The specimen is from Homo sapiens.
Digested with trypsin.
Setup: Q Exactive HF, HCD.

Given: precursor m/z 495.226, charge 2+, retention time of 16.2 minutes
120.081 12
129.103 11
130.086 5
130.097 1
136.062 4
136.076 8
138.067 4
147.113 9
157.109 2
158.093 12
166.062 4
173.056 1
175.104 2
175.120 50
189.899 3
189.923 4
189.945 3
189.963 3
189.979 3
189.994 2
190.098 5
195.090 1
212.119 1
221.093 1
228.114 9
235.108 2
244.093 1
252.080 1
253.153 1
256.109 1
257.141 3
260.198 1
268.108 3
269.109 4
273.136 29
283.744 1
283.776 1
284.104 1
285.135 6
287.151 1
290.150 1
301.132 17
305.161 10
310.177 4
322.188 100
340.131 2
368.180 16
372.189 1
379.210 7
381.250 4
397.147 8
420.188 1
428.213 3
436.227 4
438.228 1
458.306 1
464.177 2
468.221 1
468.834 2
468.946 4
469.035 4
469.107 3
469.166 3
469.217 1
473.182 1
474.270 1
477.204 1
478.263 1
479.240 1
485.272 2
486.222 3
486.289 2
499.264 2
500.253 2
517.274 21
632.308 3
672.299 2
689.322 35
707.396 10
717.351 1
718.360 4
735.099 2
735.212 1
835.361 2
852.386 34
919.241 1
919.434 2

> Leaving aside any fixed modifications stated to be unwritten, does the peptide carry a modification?
No, there is none to report.

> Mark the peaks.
{"imm. Y": 136.08, "y1-H2O": 157.11, "y1-NH3": 158.09, "internal GD": 173.06, "y1": 175.12, "internal YG": 221.09, "internal DQ": 244.09, "a2": 273.14, "y2": 290.15, "b2": 301.13, "y3-NH3": 372.19, "internal YGDQ": 464.18, "b4": 473.18, "precursor-H2O^2": 486.22, "y4-H2O": 499.26, "y4-NH3": 500.25, "y4": 517.27, "y5": 632.31, "y6-NH3": 672.30, "y6": 689.32, "y7-NH3": 835.36, "y7": 852.39}

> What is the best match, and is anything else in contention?
1) HYGDQVDR	0.99

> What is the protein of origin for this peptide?
Zinc phosphodiesterase ELAC protein 2 (ELAC2, Q9BQ52), residues 527 to 534.

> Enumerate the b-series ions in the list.
b2 and b4.

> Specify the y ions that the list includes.
y1, y2, y4, y5, y6 and y7.